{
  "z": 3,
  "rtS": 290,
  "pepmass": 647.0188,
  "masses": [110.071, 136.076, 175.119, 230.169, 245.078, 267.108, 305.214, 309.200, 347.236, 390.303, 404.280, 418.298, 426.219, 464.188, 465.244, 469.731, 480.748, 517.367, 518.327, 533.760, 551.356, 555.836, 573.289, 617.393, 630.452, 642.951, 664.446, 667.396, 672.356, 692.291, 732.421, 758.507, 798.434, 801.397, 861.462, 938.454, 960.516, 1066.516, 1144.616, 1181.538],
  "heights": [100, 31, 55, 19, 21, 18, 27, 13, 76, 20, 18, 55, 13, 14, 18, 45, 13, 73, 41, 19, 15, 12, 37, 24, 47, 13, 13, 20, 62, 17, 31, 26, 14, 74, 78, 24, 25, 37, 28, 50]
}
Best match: [+304.2071]-IVLQN[+0.9840]GAHEVFNHR (confidence 99%)
Error: -2.6 ppm
Cleavages seen: 11 of 13
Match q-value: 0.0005
Residues the ladder does not order: G6-A7, N12-H13
Annotated peaks:
  110.071 H immonium
  801.397 y6
  517.367 b2
  672.356 y5
  418.298 b1
  175.119 y1
  1181.538 y10
  630.452 b3
  469.731 y7^2
  573.289 y4
  1066.516 y9
  305.214 tag ion
  758.507 b4
  938.454 y7
  390.303 a1
  533.760 y9^2
  267.108 internal HE
  426.219 y3

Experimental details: Species sampled: Homo sapiens. The sample: run type: fraction series; material: spinal cord tissue; extract: high-pH reversed-phase peptide fraction; fraction: 86. The digest was prepared with trypsin. Note that the data were acquired on Orbitrap Astral with HCD fragmentation.